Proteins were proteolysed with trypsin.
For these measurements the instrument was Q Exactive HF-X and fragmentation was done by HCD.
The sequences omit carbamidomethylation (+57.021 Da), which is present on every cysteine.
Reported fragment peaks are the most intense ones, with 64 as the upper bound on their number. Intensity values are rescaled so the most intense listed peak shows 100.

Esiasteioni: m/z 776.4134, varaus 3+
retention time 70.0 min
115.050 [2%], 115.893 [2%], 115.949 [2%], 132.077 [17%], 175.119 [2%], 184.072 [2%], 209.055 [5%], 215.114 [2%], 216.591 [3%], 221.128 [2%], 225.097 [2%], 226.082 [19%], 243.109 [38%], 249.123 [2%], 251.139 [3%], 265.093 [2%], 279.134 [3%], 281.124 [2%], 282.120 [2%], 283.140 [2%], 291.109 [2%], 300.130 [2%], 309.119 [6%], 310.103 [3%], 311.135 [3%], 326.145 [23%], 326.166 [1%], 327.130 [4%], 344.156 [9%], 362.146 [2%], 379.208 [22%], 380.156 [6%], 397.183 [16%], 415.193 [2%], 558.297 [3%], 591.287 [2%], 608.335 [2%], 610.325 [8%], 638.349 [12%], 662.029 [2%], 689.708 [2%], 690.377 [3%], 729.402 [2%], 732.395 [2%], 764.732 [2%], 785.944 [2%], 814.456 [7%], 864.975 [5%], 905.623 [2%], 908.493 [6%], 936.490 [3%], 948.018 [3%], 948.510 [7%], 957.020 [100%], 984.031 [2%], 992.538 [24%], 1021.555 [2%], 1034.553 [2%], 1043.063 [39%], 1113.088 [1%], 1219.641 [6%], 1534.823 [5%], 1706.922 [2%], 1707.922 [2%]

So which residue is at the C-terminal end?
Arginine [R].

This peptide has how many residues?
20 residues in total.

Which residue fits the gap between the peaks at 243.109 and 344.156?
The gap equals 101.047 and corresponds to threonine (T), which has a residue mass of 101.048.

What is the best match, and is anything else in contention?
1) NQTAPSTGLK[GG]LNIQRPDFGR (confident, 99%)

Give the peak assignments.
175.119  y1+
379.208  y3+
591.287  y5+
608.335  y10++
729.402  y11++
785.944  y12++
814.456  y13++
864.975  y14++
908.493  y15++
957.020  y16++
992.538  y17++
662.029  y17+++
1043.063  y18++
243.109  b2+
344.156  b3+
415.193  b4+
948.018  y16-H2O++
948.510  y16-NH3++
984.031  y17-NH3++
1034.553  y18-NH3++
225.097  b2-H2O+
226.082  b2-NH3+
326.145  b3-H2O+
327.130  b3-NH3+
397.183  b4-H2O+
215.114  a2+